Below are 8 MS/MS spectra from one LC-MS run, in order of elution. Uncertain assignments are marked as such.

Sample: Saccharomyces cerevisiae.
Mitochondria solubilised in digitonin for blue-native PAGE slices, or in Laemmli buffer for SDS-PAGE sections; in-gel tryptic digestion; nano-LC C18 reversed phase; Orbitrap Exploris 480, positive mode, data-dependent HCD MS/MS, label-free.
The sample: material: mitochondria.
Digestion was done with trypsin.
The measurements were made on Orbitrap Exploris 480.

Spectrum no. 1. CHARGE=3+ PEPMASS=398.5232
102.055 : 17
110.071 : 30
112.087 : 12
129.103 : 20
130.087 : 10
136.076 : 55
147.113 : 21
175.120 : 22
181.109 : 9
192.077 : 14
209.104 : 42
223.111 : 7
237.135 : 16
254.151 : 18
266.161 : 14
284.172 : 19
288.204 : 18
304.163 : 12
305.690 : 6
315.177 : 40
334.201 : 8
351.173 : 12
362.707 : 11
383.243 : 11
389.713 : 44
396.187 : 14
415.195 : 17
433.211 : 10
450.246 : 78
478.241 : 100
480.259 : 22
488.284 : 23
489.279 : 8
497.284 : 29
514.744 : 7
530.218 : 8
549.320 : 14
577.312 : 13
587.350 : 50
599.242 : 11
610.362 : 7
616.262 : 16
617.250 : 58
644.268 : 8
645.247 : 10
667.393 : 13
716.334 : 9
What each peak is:
m/z 175.120: y1+ +R
m/z 304.163: y2+ +E
m/z 433.211: y3+ +E
m/z 530.218: y4+ +N[-17.0265]
m/z 617.250: y5+ +S
m/z 716.334: y6+ +V
m/z 315.177: b3+ +RTG
m/z 478.241: b4+ +Y
m/z 577.312: b5+ +V
m/z 415.195: y3-H2O+
m/z 599.242: y5-H2O+
m/z 450.246: a4+
m/z 549.320: a5+
m/z 102.055: immonium E
m/z 112.087: immonium R-NH3
m/z 136.076: immonium Y
Best match: RTGYVSN[-17.0265]EER (confidence 0.75)
Neutral mass: 1192.548 Da

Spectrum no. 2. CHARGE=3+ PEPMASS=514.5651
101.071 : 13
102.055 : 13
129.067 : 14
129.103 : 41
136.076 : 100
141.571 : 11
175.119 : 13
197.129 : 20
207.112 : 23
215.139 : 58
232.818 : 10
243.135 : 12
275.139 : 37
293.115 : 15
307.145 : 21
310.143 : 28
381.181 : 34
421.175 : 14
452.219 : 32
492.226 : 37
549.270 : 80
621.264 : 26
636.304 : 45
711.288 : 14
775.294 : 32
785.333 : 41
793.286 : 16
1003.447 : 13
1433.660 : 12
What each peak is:
m/z 310.143: y2+ +M[+31.9898]K
m/z 381.181: y3+ +A
m/z 452.219: y4+ +A
m/z 549.270: y5+ +P
m/z 275.139: y5++
m/z 636.304: y6+ +S
m/z 129.103: y1-H2O+
m/z 293.115: y2-NH3+
m/z 775.294: b7-H2O+
m/z 102.055: a1+
Best match: EM[+15.9949]KGDTDISPAAM[+31.9898]K (confidence 0.40)
Neutral mass: 1540.673 Da

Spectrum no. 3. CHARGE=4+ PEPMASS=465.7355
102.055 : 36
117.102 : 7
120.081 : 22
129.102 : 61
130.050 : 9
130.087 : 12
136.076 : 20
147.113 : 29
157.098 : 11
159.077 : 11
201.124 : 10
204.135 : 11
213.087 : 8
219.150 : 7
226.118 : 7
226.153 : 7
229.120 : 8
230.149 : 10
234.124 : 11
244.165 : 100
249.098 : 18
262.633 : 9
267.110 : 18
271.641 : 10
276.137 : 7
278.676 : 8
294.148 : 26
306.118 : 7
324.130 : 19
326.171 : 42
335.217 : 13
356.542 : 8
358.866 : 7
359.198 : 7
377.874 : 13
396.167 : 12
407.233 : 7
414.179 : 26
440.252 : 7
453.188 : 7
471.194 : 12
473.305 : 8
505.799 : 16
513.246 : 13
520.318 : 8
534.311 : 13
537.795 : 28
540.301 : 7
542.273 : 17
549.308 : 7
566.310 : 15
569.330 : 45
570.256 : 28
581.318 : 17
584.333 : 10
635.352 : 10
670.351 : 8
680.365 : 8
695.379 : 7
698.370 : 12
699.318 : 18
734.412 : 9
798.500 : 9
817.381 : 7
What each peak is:
m/z 147.113: y1+ +K
m/z 294.148: y2+ +M[+15.9949]
m/z 407.233: y3+ +I
m/z 520.318: y4+ +L
m/z 635.352: y5+ +D
m/z 734.412: y6+ +V
m/z 537.795: y9++ +PDK
m/z 358.866: y9+++
m/z 581.318: y10++ +S
m/z 267.110: b2+ +EH
m/z 414.179: b3+ +F
m/z 513.246: b4+ +V
m/z 699.318: b5+ +E[+57.0215]
m/z 129.102: y1-H2O+
m/z 130.087: y1-NH3+
m/z 230.149: y2-CH4SO+
m/z 276.137: y2-H2O+
m/z 359.198: y6-NH3++
m/z 505.799: y9-CH4SO++
m/z 249.098: b2-H2O+
m/z 396.167: b3-H2O+
m/z 102.055: a1+
m/z 440.252: internal PDKV
m/z 120.081: immonium F
Best match: EHFVE[+57.0215]SPDKVDLIM[+15.9949]K (confidence 0.55) or EHFVESPDK[+57.0215]VDLIM[+15.9949]K (confidence 0.10)
Localization is not certain.
Neutral mass: 1858.913 Da

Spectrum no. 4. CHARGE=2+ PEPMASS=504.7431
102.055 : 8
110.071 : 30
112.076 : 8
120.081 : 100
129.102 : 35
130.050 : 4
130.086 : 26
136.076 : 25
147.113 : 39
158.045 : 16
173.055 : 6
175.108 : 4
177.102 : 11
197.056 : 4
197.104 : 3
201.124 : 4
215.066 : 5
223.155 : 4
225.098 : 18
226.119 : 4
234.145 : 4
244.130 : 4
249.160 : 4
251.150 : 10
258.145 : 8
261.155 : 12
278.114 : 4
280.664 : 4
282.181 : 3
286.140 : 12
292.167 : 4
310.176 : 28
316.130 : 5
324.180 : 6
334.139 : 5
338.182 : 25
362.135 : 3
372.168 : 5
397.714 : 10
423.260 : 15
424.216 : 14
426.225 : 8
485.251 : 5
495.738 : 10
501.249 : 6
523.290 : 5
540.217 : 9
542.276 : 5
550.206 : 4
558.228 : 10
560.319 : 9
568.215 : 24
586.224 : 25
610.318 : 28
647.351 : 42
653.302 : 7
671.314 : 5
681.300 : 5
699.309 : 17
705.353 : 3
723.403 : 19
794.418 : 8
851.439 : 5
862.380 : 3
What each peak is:
m/z 147.113: y1+ +K
m/z 310.176: y2+ +Y
m/z 423.260: y3+ +L
m/z 560.319: y4+ +H
m/z 280.664: y4++
m/z 647.351: y5+ +S
m/z 324.180: y5++
m/z 794.418: y6+ +F
m/z 397.714: y6++
m/z 851.439: y7+ +G
m/z 426.225: y7++
m/z 158.045: b1+ +[+27.9949]-E
m/z 215.066: b2+ +G
m/z 362.135: b3+ +F
m/z 586.224: b5+ +SH
m/z 699.309: b6+ +L
m/z 862.380: b7+ +Y
m/z 129.102: y1-H2O+
m/z 130.086: y1-NH3+
m/z 292.167: y2-H2O+
m/z 197.056: b2-H2O+
m/z 568.215: b5-H2O+
m/z 681.300: b6-H2O+
m/z 130.050: a1+
m/z 334.139: a3+
m/z 558.228: a5+
m/z 671.314: a6+
m/z 495.738: parent-H2O++
m/z 197.104: internal SH-CO
m/z 223.155: internal HL-CO
m/z 225.098: internal SH
m/z 251.150: internal HL
m/z 338.182: internal SHL
m/z 372.168: internal FSH
m/z 485.251: internal FSHL
m/z 501.249: internal SHLY
m/z 102.055: immonium E
m/z 110.071: immonium H
m/z 120.081: immonium F
m/z 136.076: immonium Y
Best match: [+27.9949]-EGFSHLYK (confidence 0.90)
Explained intensity: 77%; Backbone bonds with an ion: 7 of 7; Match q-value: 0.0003; Neutral mass: 1007.472 Da; Order taken from the database: none

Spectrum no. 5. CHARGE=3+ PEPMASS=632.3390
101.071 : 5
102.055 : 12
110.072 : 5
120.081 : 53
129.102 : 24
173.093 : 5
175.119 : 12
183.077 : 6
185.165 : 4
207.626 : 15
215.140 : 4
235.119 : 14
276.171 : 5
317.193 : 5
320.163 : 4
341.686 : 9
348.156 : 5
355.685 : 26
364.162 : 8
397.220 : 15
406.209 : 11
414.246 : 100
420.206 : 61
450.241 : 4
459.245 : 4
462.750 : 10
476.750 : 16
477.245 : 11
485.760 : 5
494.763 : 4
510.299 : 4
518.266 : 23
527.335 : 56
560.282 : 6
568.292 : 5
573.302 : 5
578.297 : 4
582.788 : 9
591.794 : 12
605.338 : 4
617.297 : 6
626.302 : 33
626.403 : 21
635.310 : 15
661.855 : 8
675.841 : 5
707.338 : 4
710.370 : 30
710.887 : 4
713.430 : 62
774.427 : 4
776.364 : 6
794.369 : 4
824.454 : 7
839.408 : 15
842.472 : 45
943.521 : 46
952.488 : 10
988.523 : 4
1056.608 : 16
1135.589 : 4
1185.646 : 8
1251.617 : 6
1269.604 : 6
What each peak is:
m/z 175.119: y1+ +R
m/z 317.193: y3+ +AA
m/z 414.246: y4+ +P
m/z 207.626: y4++
m/z 527.335: y5+ +L
m/z 626.403: y6+ +V
m/z 713.430: y7+ +S
m/z 842.472: y8+ +E
m/z 943.521: y9+ +T
m/z 1056.608: y10+ +L
m/z 1185.646: y11+ +E
m/z 661.855: y12++ +H
m/z 774.427: y14++ +KP
m/z 348.156: b3+ +[+27.9949]-TAF
m/z 573.302: b5+ +KP
m/z 355.685: b6++ +H
m/z 839.408: b7+ +E
m/z 420.206: b7++
m/z 952.488: b8+ +L
m/z 476.750: b8++
m/z 591.794: b10++ +TE
m/z 1269.604: b11+ +S
m/z 635.310: b11++
m/z 397.220: y4-NH3+
m/z 510.299: y5-NH3+
m/z 183.077: b2-H2O+
m/z 518.266: b9-H2O++
m/z 582.788: b10-H2O++
m/z 626.302: b11-H2O++
m/z 675.841: b12-H2O++
m/z 102.055: a1+
m/z 173.093: a2+
m/z 320.163: a3+
m/z 215.140: internal LT
m/z 235.119: internal PH
m/z 276.171: internal FK
m/z 364.162: internal PHE
m/z 477.245: internal PHEL
m/z 578.297: internal PHELT
m/z 707.338: internal PHELTE
m/z 110.072: immonium H
m/z 120.081: immonium F
Best match: [+27.9949]-TAFKPHELTESVLPAAR (confidence 0.85)
Explained intensity: 83%; Backbone bonds with an ion: 12 of 16; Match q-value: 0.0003; Neutral mass: 1893.995 Da; Order taken from the database: T1-F3, K4-P5

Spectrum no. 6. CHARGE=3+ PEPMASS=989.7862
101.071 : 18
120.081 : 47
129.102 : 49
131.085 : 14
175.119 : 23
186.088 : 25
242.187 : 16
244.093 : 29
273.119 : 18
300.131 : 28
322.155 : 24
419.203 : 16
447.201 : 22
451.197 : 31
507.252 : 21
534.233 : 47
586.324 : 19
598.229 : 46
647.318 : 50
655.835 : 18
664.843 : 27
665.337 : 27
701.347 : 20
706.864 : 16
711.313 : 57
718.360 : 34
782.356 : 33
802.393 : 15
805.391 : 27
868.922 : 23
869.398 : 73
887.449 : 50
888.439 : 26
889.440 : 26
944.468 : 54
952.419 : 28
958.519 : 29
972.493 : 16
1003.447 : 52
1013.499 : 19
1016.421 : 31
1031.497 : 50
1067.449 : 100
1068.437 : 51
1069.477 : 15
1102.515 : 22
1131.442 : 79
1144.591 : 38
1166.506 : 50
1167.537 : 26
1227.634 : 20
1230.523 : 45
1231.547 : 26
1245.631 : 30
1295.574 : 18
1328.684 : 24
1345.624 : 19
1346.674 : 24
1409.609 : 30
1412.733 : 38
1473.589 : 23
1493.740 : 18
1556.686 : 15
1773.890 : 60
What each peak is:
m/z 1016.421: b8+
m/z 129.102: y1-H2O+
m/z 952.419: b8-CH4SO+
m/z 101.071: immonium Q
m/z 120.081: immonium F
Best match: WELNDM[+15.9949]NPQEVYQFN[+0.9840]MYIAGFRGK (confidence 0.15) or WELN[+0.9840]DM[+15.9949]NPQEVYQFNMYIAGFRGK (confidence 0.10) or WELNDM[+15.9949]N[+0.9840]PQEVYQFNMYIAGFRGK (confidence 0.10) or KGDKVISLDLNNNEEDDEEFEDAAEK via the M+1 peak (confidence 0.05)
Neutral mass: 2966.337 Da

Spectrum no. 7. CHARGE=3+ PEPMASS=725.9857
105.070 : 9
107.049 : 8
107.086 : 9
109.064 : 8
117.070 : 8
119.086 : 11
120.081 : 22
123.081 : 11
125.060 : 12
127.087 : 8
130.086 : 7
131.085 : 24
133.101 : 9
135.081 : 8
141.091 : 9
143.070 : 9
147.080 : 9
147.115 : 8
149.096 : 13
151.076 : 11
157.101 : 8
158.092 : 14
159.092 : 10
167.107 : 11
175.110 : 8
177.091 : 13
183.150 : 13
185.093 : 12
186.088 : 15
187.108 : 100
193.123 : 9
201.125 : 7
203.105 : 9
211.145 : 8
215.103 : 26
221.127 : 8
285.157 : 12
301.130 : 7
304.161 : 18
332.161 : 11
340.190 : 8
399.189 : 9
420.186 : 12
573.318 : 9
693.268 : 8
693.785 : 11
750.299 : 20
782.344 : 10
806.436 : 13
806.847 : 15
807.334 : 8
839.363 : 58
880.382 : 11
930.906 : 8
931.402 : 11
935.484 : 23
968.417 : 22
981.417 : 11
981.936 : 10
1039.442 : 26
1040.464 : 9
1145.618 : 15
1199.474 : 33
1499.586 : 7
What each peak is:
m/z 304.161: y2+ +ER
m/z 839.363: y6+
m/z 420.186: y6++
m/z 968.417: y7+ +E
m/z 1039.442: y8+ +A
m/z 1199.474: y9+ +C[+57.0215]
m/z 693.268: y10++ +W
m/z 1499.586: y11+ +N
m/z 750.299: y11++
m/z 806.847: y12++ +L
m/z 880.382: y13++ +F
m/z 930.906: y14++ +T
m/z 981.417: y15++ +T
m/z 215.103: b2+ +DV
m/z 158.092: y1-NH3+
m/z 399.189: b4-H2O+
m/z 187.108: a2+
m/z 201.125: internal VT
m/z 301.130: internal NW
m/z 120.081: immonium F
m/z 159.092: immonium W
m/z 931.402: y14++ 13C
Best match: DVTTFLNWC[+57.0215]AEPEH[+57.0215]DER (confidence 0.45) or DVTTFLNWC[+57.0215]AEPEHD[+57.0215]ER (confidence 0.15) or DVTTFLNWC[+57.0215]AEPE[+57.0215]HDER (confidence 0.10)
Localization is not certain.
Neutral mass: 2174.935 Da

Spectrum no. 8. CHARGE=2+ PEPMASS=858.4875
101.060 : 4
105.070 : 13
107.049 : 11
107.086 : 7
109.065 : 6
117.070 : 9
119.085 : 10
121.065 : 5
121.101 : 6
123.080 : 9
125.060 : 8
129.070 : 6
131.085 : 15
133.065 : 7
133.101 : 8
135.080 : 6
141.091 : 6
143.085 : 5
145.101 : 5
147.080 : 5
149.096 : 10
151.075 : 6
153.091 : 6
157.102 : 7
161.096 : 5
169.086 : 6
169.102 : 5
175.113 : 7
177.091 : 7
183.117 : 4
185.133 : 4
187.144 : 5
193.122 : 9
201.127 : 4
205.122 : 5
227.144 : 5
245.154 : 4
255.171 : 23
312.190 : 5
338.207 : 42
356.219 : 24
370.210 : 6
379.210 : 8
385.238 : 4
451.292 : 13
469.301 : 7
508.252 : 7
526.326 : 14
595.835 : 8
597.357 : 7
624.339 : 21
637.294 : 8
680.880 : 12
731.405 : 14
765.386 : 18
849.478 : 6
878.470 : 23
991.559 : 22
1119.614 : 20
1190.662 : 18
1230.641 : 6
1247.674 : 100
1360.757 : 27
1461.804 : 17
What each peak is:
m/z 379.210: y3+ +GFR
m/z 508.252: y4+ +E
m/z 637.294: y5+ +E
m/z 765.386: y6+ +K
m/z 878.470: y7+ +L
m/z 991.559: y8+ +L
m/z 1119.614: y9+ +Q
m/z 1190.662: y10+ +A
m/z 595.835: y10++
m/z 1247.674: y11+ +G
m/z 624.339: y11++
m/z 1360.757: y12+ +I
m/z 680.880: y12++
m/z 1461.804: y13+ +T
m/z 731.405: y13++
m/z 255.171: b2+ +[+27.9949]-II
m/z 356.219: b3+ +T
m/z 469.301: b4+ +I
m/z 526.326: b5+ +G
m/z 597.357: b6+ +A
m/z 1230.641: y11-NH3+
m/z 338.207: b3-H2O+
m/z 451.292: b4-H2O+
m/z 849.478: parent-H2O++
m/z 370.210: internal IGAQ
Best match: [+27.9949]-IITIGAQLLKEEGFR (confidence 0.85)
Explained intensity: 64%; Backbone bonds with an ion: 11 of 14; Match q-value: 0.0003; Neutral mass: 1714.960 Da; Order taken from the database: I1-I2, G13-R15